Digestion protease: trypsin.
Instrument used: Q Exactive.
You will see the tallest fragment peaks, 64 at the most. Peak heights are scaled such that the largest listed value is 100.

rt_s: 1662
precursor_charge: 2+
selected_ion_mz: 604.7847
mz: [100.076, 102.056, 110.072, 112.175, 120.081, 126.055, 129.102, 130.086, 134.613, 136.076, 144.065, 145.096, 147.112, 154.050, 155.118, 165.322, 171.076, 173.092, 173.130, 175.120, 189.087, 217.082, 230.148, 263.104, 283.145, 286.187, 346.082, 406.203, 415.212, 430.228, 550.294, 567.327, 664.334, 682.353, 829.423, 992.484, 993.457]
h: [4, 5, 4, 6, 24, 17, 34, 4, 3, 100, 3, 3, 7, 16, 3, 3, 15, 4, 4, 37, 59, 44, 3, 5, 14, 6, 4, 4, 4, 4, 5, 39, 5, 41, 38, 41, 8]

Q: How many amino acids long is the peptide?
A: 9 residues in total.

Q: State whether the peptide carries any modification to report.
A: No modifications to list.

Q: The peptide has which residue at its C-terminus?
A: Arginine (R).

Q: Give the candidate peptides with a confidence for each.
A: SEYFDTYKR (confidence 0.99)

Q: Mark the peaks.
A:
mz,ion
175.120,y1
567.327,y4
682.353,y5
829.423,y6
415.212,y6^2+
992.484,y7
217.082,b2
286.187,y2-NH3
550.294,y4-NH3
189.087,a2
263.104,int(FD)
102.056,imm E
120.081,imm F
136.076,imm Y

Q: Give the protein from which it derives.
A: Uncharacterized protein (TPE_1918, S5ZP45, Treponema pedis), residues 778 to 786.

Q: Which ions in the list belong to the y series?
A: y1, y4, y5, y6 and y7.

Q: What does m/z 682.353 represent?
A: At m/z 682.353 the ion is y5, which denotes the last 5 residues (DTYKR), charge 1+.